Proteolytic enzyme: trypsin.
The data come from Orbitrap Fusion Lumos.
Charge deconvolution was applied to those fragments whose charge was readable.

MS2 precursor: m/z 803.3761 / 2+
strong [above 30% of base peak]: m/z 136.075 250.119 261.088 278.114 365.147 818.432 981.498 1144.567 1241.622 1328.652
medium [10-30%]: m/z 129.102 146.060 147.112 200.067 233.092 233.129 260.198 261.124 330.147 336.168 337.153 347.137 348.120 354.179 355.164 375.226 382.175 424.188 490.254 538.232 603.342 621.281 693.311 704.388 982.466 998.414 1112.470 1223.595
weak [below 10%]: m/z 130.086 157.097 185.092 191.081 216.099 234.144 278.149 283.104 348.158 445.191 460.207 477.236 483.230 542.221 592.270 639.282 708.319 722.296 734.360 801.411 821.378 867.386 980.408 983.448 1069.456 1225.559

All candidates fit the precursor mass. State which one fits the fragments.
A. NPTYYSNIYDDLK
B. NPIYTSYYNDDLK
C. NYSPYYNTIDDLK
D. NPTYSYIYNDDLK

C
Per candidate, the matched b and y ions number 5 for A, 4 for B, 13 for C and 4 for D.

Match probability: 0.99
Peaks accounted for: 147.112 [y1], 260.198 [y2], 375.226 [y3], 490.254 [y4], 603.342 [y5], 704.388 [y6], 818.432 [y7], 981.498 [y8], 1144.567 [y9], 1241.622 [y10], 1328.652 [y11], 278.114 [b2], 365.147 [b3], 129.102 [y1-18], 130.086 [y1-17], 801.411 [y7-17], 1223.595 [y10-18], 261.088 [b2-17], 347.137 [b3-18], 348.120 [b3-17], 250.119 [a2], 337.153 [a3], 157.097 [internal SP-28], 185.092 [internal SP], 216.099 [internal NT], 233.129 [internal PY-28], 261.124 [internal PY], 330.147 [internal YSP-18], 348.158 [internal YSP], 424.188 [internal PYY], 538.232 [internal PYYN], 639.282 [internal PYYNT], 136.075 [imm(Y)]